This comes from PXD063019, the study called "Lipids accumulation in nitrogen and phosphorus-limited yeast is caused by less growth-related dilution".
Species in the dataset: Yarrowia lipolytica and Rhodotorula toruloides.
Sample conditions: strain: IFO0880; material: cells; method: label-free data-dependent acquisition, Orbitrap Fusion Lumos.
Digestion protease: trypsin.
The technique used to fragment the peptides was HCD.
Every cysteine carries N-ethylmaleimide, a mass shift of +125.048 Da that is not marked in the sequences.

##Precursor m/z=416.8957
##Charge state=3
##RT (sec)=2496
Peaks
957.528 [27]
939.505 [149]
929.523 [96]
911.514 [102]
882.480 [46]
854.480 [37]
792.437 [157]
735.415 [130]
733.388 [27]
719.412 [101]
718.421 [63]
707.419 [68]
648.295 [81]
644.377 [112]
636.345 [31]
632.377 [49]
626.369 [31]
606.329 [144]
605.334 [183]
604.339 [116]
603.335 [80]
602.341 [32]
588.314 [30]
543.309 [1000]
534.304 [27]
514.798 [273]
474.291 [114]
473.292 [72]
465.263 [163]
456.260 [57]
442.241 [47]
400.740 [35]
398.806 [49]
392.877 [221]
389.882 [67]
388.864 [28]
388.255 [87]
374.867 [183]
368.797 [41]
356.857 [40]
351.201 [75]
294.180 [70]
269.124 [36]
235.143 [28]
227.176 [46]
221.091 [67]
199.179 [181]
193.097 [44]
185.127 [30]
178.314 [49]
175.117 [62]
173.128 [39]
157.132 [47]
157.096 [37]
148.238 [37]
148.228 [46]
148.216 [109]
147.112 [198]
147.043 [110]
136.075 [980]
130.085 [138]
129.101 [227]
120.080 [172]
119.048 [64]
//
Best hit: YGVERPPVGFK
Estimated probability: 99%
Modifications: none
Theoretical neutral mass: 1247.6663 Da
Error: -0.8 ppm
Share of listed intensity explained: 54%
Precursor neutral mass: 1247.665 Da
Order not shown by the fragments: P6-V8
Ion assignments:
120.080  imm F
129.101  y1-H2O+
130.085  y1-NH3+
136.075  imm Y
147.112  y1+
157.096  int. GV
193.097  a2+
221.091  b2+
294.180  y2+
351.201  y3+
400.740  y7++
442.241  int. GVER
456.260  y8-H2O++
465.263  y8++
514.798  y9++
534.304  y10-H2O++
543.309  y10++
644.377  y6+
911.514  y8-H2O+
929.523  y8+